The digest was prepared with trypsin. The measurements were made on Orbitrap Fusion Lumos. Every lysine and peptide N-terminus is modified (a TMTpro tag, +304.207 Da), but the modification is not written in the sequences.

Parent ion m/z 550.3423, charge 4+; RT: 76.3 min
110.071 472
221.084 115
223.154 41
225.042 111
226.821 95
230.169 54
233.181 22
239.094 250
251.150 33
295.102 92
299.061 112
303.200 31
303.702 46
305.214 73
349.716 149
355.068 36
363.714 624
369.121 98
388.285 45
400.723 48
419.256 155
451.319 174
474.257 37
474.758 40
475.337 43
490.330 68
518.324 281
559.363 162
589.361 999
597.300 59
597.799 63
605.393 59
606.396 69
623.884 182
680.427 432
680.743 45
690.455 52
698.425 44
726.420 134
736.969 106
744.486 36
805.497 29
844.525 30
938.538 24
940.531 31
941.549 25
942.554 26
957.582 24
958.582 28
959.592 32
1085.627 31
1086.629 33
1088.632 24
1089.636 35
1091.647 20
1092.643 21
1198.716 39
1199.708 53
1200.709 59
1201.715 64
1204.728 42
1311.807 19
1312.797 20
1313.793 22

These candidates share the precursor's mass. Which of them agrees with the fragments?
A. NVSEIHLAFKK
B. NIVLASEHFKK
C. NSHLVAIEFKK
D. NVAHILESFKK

Option D.

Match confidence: 99%
Peaks accounted for: [(589.361, "b3"), (363.714, "b4^2"), (110.071, "Imm-H"), (680.427, "y6^2"), (518.324, "b2"), (623.884, "y5^2"), (451.319, "y1"), (559.363, "y4^2"), (419.256, "b1"), (726.420, "b4"), (736.969, "y7^2"), (305.214, "tag ion"), (490.330, "a2"), (698.425, "a4"), (223.154, "internal-HI-CO"), (251.150, "internal-HI"), (805.497, "y8^2")]